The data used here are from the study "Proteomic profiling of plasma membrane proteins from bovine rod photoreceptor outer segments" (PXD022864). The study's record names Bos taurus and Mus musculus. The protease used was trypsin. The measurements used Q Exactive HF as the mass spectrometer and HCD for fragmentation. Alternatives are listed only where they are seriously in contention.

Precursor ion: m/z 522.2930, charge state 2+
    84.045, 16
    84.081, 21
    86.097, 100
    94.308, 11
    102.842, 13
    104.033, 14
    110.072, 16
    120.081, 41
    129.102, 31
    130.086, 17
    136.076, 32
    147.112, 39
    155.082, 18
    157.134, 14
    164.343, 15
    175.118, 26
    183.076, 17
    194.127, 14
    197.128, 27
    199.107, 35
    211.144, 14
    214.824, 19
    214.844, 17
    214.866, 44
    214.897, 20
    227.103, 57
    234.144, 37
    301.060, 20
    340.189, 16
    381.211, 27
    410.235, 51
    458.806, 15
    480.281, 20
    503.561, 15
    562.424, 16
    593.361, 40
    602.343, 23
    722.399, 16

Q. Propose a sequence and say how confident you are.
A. (pyro)-QLPEIVFSK
Reliability: 99%

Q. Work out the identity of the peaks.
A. immonium L/I = 86.097, PE internal = 227.103, y7++ = 410.235, immonium F = 120.081, y5 = 593.361, y1 = 147.112, y2 = 234.144, PE-CO internal = 199.107, y1-H2O = 129.102, y3 = 381.211, a2 = 197.128, immonium K-NH3 = 84.081, y4 = 480.281, y1-NH3 = 130.086, a1 = 84.045, y6 = 722.399, LP internal = 211.144

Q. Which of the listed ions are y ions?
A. y1, y2, y3, y4, y5, y6 and y7.

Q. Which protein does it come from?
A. Protein GPR107 (Gpr107, Q8BUV8, Mus musculus), residues 139 to 147.

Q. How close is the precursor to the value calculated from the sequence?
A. The mass error is +1.5 ppm, as the calculated m/z is 522.2922.

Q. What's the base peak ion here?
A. At m/z 86.097: immonium L/I, corresponding to the immonium ion of leucine or isoleucine.